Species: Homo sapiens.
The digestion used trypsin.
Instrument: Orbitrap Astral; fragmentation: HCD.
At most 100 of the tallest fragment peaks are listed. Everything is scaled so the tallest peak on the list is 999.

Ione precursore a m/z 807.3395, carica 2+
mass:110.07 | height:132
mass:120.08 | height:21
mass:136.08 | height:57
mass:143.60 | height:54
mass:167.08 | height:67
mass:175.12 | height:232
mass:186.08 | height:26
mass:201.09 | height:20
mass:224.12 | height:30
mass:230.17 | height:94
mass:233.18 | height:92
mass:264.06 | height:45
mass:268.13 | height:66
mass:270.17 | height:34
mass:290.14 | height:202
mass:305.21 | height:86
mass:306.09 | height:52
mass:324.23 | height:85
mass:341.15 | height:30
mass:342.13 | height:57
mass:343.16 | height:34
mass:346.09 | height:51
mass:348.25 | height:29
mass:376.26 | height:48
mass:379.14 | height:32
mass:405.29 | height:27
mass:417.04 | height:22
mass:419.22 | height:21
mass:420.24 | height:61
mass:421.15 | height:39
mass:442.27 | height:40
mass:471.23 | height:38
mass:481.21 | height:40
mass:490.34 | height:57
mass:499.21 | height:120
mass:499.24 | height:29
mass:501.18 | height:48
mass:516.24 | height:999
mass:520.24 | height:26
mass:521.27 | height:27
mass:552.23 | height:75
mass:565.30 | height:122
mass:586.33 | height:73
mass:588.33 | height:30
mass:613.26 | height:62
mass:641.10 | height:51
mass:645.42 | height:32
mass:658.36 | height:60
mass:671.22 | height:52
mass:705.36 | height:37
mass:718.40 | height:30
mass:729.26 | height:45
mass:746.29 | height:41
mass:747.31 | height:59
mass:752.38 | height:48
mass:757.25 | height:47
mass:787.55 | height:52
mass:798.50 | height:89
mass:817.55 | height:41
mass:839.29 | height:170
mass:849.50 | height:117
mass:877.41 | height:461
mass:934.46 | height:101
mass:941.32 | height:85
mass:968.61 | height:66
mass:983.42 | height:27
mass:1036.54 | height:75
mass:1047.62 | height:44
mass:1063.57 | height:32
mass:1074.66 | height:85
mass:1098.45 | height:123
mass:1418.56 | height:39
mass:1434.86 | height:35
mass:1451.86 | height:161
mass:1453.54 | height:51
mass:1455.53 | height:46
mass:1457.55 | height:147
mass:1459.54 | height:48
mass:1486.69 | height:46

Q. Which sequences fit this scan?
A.
1. (tmtpro)-MEGMDDDPEDR | almost certain, 98%

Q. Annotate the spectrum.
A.
mz,ion
516.24,y4
175.12,y1
290.14,y2
1098.45,b7
565.30,b2
499.21,y4-NH3
305.21,tag ion
613.26,y5-H2O
342.13,internal DPE
346.09,internal DDD
729.26,y6-NH3
746.29,y6
983.42,b6

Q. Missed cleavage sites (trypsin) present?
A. None were missed.

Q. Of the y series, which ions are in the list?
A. y1, y2, y4 and y6.

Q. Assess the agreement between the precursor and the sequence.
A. The calculated value is m/z 807.3408, and the resulting error is -1.6 ppm.

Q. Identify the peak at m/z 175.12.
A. The ion observed at m/z 175.12 is y1. It represents the last residue (R), charge 1+.